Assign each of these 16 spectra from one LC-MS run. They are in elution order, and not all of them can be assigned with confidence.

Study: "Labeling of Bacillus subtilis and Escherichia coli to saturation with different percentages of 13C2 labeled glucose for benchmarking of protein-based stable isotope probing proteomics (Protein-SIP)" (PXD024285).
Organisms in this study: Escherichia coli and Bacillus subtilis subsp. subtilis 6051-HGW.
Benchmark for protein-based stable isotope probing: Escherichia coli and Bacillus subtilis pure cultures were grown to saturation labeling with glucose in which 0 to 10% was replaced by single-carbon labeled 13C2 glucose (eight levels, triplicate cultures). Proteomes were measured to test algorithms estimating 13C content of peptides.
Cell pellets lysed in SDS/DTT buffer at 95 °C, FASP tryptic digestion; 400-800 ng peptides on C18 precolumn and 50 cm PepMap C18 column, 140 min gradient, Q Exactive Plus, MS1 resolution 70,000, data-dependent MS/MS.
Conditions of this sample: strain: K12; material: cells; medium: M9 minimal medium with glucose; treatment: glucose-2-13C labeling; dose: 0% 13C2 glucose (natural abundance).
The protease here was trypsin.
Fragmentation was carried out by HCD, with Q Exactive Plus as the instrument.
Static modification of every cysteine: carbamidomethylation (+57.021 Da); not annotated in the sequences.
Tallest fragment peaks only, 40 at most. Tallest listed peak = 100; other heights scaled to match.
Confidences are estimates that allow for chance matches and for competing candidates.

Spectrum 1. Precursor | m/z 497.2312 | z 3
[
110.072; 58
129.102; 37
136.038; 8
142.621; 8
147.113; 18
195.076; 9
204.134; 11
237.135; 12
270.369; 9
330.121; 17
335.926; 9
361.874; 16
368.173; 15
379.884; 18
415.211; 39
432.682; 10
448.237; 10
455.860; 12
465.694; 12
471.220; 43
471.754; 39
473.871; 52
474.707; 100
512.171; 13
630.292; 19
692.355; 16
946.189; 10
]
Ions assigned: [(147.113, "y1"), (204.134, "y2"), (692.355, "y7"), (415.211, "y8^2+"), (471.754, "y9^2+"), (630.292, "y12^2+"), (129.102, "y1-H2O"), (110.072, "immonium H")]
Possible peptides:
1. (+42.01)-STSDDIHNTTATGK [90%]

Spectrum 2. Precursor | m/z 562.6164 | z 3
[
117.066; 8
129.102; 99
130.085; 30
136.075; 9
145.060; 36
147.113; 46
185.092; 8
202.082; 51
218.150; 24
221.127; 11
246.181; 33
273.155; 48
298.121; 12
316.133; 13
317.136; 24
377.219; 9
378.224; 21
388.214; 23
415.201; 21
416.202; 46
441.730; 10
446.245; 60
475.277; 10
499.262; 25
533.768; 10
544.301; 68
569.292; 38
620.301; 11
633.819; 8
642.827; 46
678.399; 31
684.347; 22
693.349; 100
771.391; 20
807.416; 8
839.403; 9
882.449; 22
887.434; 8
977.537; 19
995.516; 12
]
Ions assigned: [(147.113, "y1"), (499.262, "y4"), (839.403, "y7"), (995.516, "y8"), (533.768, "y9^2+"), (569.292, "y10^2+"), (642.827, "y11^2+"), (693.349, "y12^2+"), (771.391, "y14^2+"), (145.060, "b2"), (202.082, "b3"), (620.301, "b7"), (129.102, "y1-H2O"), (130.085, "y1-NH3"), (633.819, "y11-H2O^2+"), (684.347, "y12-H2O^2+"), (117.066, "a2")]
Possible peptides:
1. SGGVTFAARPQDHSQK [99%]

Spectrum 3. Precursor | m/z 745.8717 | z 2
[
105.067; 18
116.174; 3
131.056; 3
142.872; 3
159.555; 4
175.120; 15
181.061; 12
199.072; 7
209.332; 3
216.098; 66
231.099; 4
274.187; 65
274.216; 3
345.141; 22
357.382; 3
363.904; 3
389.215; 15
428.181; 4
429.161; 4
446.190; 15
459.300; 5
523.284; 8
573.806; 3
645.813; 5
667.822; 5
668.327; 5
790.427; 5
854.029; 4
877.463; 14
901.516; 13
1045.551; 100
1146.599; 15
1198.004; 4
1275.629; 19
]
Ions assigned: [(459.300, "y4"), (790.427, "y7"), (877.463, "y8"), (1045.551, "y10"), (523.284, "y10^2+"), (1146.599, "y11"), (573.806, "y11^2+"), (1275.629, "y12"), (216.098, "b2"), (345.141, "b3"), (446.190, "b4"), (199.072, "b2-NH3"), (428.181, "b4-H2O"), (429.161, "b4-NH3"), (231.099, "internal ET")]
Possible peptides:
1. SQETPASTTEAQIK [90%]

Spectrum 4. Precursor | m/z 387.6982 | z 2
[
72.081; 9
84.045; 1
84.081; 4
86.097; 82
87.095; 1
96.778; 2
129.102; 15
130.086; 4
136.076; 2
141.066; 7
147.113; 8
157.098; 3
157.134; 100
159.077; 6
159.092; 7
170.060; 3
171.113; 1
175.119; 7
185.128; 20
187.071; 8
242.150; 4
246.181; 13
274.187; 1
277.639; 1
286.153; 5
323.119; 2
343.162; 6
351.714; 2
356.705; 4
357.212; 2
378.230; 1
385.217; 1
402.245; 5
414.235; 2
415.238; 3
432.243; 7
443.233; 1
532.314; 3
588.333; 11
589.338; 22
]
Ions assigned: [(175.119, "y1"), (588.333, "y5"), (187.071, "b2"), (286.153, "y5-NH3^2+"), (159.077, "a2"), (242.150, "internal AGL"), (86.097, "immonium L/I"), (159.092, "immonium W")]
Possible peptides:
1. DAGLWGR [55%]
2. another sequence or form [45%]

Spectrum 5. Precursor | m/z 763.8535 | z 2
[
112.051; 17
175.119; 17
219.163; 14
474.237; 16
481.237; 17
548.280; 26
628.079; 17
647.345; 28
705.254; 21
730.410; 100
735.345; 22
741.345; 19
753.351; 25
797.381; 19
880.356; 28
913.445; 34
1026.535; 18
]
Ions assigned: [(175.119, "y1"), (548.280, "y5"), (647.345, "y6"), (913.445, "y8"), (1026.535, "y9"), (880.356, "b8"), (474.237, "y4-NH3"), (481.237, "internal TLHE")]
Possible peptides:
1. (-17.03)-QAGCTLHEVGTTNR [90%]

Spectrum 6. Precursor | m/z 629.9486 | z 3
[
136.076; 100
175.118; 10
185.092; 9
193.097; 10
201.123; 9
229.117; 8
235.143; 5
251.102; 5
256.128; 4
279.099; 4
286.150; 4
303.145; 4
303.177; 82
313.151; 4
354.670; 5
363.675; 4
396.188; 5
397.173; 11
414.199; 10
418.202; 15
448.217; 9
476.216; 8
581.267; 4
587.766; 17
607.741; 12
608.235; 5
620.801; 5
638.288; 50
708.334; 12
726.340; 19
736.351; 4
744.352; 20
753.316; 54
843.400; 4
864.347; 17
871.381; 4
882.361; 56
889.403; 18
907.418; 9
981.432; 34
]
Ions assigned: [(175.118, "y1"), (303.177, "y2"), (418.202, "y3"), (581.267, "y4"), (638.288, "y5"), (753.316, "y6"), (882.361, "y7"), (981.432, "y8"), (744.352, "b8"), (907.418, "b9"), (286.150, "y2-NH3"), (864.347, "y7-H2O"), (871.381, "y16-H2O^2+"), (313.151, "b3-H2O"), (414.199, "b4-H2O"), (726.340, "b8-H2O"), (889.403, "b9-H2O"), (201.123, "internal VE-CO"), (229.117, "internal VE"), (251.102, "internal YD-CO"), (256.128, "internal TPG"), (279.099, "internal YD"), (476.216, "internal PGTGY"), (136.076, "immonium Y")]
Possible peptides:
1. QTTTPGTGYVEDGYDQR [99%]

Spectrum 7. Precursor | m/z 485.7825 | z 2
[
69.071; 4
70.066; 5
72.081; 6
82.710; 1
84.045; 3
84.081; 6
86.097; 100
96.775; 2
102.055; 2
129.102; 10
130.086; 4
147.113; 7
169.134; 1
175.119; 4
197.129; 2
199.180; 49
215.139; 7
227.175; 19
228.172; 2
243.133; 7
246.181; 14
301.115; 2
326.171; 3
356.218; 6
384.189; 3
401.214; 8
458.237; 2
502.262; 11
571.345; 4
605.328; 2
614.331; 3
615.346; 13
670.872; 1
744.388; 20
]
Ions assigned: [(175.119, "y1"), (401.214, "y3"), (502.262, "y4"), (615.346, "y5"), (744.388, "y6"), (227.175, "b2"), (356.218, "b3"), (384.189, "y3-NH3"), (199.180, "a2"), (197.129, "internal IT-H2O"), (215.139, "internal IT"), (243.133, "internal LE"), (70.066, "immonium P"), (84.045, "immonium E-H2O"), (86.097, "immonium L/I"), (102.055, "immonium E")]
Possible peptides:
1. ILEITPER [99%]

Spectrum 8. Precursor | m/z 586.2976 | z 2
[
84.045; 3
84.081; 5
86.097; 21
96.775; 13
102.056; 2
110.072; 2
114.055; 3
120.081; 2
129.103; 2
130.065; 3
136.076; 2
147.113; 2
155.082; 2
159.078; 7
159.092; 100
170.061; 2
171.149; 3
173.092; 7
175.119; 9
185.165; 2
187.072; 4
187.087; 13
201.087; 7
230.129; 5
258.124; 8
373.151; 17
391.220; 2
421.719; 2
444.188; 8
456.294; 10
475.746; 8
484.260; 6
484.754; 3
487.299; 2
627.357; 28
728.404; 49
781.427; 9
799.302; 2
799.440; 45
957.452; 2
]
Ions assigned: [(175.119, "y1"), (456.294, "y4"), (627.357, "y6"), (728.404, "y7"), (799.440, "y8"), (187.072, "b2"), (373.151, "b3"), (444.188, "b4"), (781.427, "y8-H2O"), (391.220, "y8-H2O^2+"), (484.260, "y9-H2O^2+"), (484.754, "y9-NH3^2+"), (159.078, "a2"), (155.082, "internal AT-H2O"), (173.092, "internal AT"), (230.129, "internal AW-CO"), (258.124, "internal AW"), (86.097, "immonium L/I"), (159.092, "immonium W")]
Possible peptides:
1. DAWATGNPALR [99%]

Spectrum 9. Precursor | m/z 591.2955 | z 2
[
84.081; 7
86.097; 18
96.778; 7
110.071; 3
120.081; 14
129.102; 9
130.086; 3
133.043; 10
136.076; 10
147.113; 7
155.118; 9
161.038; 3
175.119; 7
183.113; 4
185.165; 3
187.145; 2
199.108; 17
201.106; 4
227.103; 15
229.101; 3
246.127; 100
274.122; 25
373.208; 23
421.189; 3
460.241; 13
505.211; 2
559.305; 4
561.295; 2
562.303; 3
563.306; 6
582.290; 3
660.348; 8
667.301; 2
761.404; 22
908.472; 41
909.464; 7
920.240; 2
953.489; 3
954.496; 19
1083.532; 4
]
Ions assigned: [(147.113, "y1"), (373.208, "y3"), (460.241, "y4"), (559.305, "y5"), (761.404, "y7"), (908.472, "y8"), (274.122, "b2"), (421.189, "b3"), (129.102, "y1-H2O"), (130.086, "y1-NH3"), (133.043, "a1"), (246.127, "a2"), (582.290, "precursor-H2O^2+"), (199.108, "internal PE-CO"), (227.103, "internal PE"), (84.081, "immonium K-NH3"), (86.097, "immonium L/I"), (120.081, "immonium F")]
Possible peptides:
1. CIFTTVSPEK [99%]

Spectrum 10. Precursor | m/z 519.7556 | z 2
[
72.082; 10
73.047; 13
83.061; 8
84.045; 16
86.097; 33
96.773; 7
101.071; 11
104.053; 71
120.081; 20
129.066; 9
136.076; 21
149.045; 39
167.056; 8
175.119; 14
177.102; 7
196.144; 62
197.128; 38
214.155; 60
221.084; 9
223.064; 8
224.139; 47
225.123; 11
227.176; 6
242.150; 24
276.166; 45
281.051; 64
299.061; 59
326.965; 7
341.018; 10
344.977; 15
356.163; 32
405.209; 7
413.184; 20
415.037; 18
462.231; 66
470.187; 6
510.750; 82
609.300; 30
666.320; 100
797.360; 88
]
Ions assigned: [(175.119, "y1"), (276.166, "y2"), (405.209, "y3"), (462.231, "y4"), (609.300, "y5"), (666.320, "y6"), (797.360, "y7"), (242.150, "b2"), (224.139, "b2-H2O"), (225.123, "b2-NH3"), (356.163, "b3-NH3"), (413.184, "b4-NH3"), (101.071, "a1"), (214.155, "a2"), (510.750, "precursor-H2O^2+"), (84.045, "immonium E-H2O"), (86.097, "immonium L/I"), (104.053, "immonium M"), (120.081, "immonium F")]
Possible peptides:
1. QLMGFGETR [99%]

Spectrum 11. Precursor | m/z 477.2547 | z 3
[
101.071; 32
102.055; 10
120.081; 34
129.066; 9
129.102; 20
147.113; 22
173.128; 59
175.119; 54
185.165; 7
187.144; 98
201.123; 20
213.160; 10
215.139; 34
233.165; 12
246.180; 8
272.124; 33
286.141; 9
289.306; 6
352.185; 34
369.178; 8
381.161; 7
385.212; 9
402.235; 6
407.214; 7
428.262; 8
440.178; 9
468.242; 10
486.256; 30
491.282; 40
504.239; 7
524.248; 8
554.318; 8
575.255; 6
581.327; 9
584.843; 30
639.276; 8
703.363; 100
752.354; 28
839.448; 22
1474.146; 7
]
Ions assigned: [(147.113, "y1"), (246.180, "y2"), (491.282, "y5"), (703.363, "y7"), (352.185, "y7^2+"), (215.139, "b2"), (486.256, "b5"), (129.102, "y1-H2O"), (468.242, "b5-H2O"), (581.327, "b6-H2O"), (187.144, "a2"), (173.128, "internal TV-CO"), (185.165, "internal LV-CO"), (201.123, "internal TV"), (213.160, "internal LV"), (272.124, "internal VGD"), (286.141, "internal GDL"), (101.071, "immonium Q")]
Possible peptides:
1. TLVGDLQPDSGTVK [90%]

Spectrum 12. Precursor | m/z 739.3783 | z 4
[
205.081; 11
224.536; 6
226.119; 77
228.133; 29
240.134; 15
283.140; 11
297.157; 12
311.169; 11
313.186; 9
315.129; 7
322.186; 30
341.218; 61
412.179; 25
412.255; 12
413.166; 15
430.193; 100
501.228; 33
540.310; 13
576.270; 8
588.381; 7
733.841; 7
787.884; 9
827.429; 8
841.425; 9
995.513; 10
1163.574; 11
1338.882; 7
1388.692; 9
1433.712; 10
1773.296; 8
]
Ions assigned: [(205.081, "y2"), (430.193, "y4"), (501.228, "y5"), (228.133, "b2"), (341.218, "b3"), (412.255, "b4"), (540.310, "b5"), (315.129, "y3-H2O"), (412.179, "y4-H2O"), (413.166, "y4-NH3"), (226.119, "internal QP"), (240.134, "internal PAA"), (283.140, "internal PQG"), (311.169, "internal PAAA"), (313.186, "internal LAQ")]
Possible peptides:
1. NLLAQPAAGTTEAKPAPAPQADTPAAAPQGE [60%]
2. another sequence or form [40%]

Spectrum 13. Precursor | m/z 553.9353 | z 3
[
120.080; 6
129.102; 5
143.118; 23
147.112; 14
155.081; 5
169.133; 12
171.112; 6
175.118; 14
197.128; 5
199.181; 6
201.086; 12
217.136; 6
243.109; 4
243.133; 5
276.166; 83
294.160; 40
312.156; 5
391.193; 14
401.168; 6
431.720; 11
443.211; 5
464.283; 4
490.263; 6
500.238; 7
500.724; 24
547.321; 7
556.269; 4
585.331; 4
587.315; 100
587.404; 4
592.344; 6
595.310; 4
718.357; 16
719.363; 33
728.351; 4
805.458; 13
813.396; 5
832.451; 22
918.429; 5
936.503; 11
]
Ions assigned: [(175.118, "y1"), (276.166, "y2"), (391.193, "y3"), (490.263, "y4"), (587.315, "y5"), (294.160, "y5^2+"), (718.357, "y6"), (918.429, "y8"), (171.112, "b2"), (401.168, "b4"), (500.238, "b5"), (813.396, "b8"), (595.310, "b6-H2O"), (143.118, "a2"), (169.133, "internal PV-CO"), (197.128, "internal PV"), (201.086, "internal EA"), (243.133, "internal LE"), (312.156, "internal PVD"), (443.211, "internal DDVL")]
Possible peptides:
1. LGDDVLEAEMPVDTR [99%]

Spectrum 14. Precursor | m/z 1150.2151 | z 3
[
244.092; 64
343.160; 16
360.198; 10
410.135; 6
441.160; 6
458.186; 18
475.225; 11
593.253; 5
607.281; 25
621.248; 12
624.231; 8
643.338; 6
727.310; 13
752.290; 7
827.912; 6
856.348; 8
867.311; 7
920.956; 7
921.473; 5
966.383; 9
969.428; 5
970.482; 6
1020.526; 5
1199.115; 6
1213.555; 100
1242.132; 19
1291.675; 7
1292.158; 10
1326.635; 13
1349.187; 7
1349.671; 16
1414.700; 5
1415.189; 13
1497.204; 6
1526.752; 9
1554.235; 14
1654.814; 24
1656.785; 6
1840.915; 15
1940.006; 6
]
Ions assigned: [(360.198, "y3"), (475.225, "y4"), (727.310, "y6"), (856.348, "y7"), (969.428, "y8"), (1213.555, "y10"), (607.281, "y10^2+"), (1326.635, "y11"), (1526.752, "y13"), (1654.814, "y15"), (827.912, "y15^2+"), (1840.915, "y17"), (920.956, "y17^2+"), (970.482, "y18^2+"), (1242.132, "y23^2+"), (1291.675, "y24^2+"), (1349.187, "y25^2+"), (1414.700, "y26^2+"), (244.092, "b2"), (343.160, "b3"), (458.186, "b4"), (621.248, "b5"), (752.290, "b6"), (867.311, "b7"), (966.383, "b8"), (441.160, "b4-NH3"), (593.253, "a5"), (410.135, "internal DYM")]
Possible peptides:
1. DQVDYMDVSTQQVVSVGASLIPFLEHDDANR [99%]

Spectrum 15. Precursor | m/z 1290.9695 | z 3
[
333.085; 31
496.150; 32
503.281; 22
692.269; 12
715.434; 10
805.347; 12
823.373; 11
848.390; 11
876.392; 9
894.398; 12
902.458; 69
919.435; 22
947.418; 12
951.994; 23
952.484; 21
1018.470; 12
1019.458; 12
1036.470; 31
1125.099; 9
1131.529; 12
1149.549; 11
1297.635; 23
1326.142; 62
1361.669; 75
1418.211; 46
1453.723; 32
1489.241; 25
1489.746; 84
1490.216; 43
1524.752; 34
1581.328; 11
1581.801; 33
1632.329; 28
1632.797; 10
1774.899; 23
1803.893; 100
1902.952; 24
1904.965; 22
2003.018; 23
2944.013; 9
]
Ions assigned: [(503.281, "y4"), (715.434, "y6"), (1803.893, "y15"), (902.458, "y15^2+"), (1902.952, "y16"), (951.994, "y16^2+"), (1297.635, "y22^2+"), (1326.142, "y23^2+"), (1361.669, "y24^2+"), (1418.211, "y25^2+"), (1453.723, "y26^2+"), (1489.241, "y27^2+"), (1524.752, "y28^2+"), (1581.328, "y29^2+"), (496.150, "b4"), (823.373, "b7"), (894.398, "b8"), (1036.470, "b10"), (1149.549, "b11"), (692.269, "b6-H2O"), (805.347, "b7-H2O"), (876.392, "b8-H2O"), (947.418, "b9-H2O"), (1018.470, "b10-H2O"), (1131.529, "b11-H2O"), (333.085, "internal CGD"), (1489.746, "y27^2+ 13C")]
Possible peptides:
1. YCGDLTLAAAIAGGCEFVVVPEVEFSREDLVNEIK [90%]

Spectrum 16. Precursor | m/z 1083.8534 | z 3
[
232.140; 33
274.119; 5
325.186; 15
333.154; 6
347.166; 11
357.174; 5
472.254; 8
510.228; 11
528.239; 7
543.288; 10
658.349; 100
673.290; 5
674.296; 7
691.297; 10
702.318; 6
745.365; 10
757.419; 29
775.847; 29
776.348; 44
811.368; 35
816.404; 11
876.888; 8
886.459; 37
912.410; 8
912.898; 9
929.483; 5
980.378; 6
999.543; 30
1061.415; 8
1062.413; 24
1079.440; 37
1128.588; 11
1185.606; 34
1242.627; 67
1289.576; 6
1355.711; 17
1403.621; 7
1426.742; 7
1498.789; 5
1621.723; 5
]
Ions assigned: [(232.140, "y2"), (347.166, "y3"), (658.349, "y6"), (757.419, "y7"), (886.459, "y8"), (999.543, "y9"), (1128.588, "y10"), (1185.606, "y11"), (1242.627, "y12"), (1355.711, "y13"), (1426.742, "y14"), (528.239, "b5"), (691.297, "b6"), (980.378, "b8"), (1079.440, "b9"), (1289.576, "b11"), (1403.621, "b12"), (1621.723, "b14"), (543.288, "y5-H2O"), (510.228, "b5-H2O"), (673.290, "b6-H2O"), (1062.413, "b9-NH3"), (274.119, "internal AMA"), (325.186, "internal PIN"), (333.154, "internal NFA"), (357.174, "internal LGGE"), (472.254, "internal PINF")]
Possible peptides:
1. EGNNLYCEVPINFAMAALGGEIEVPTLDGR [99%]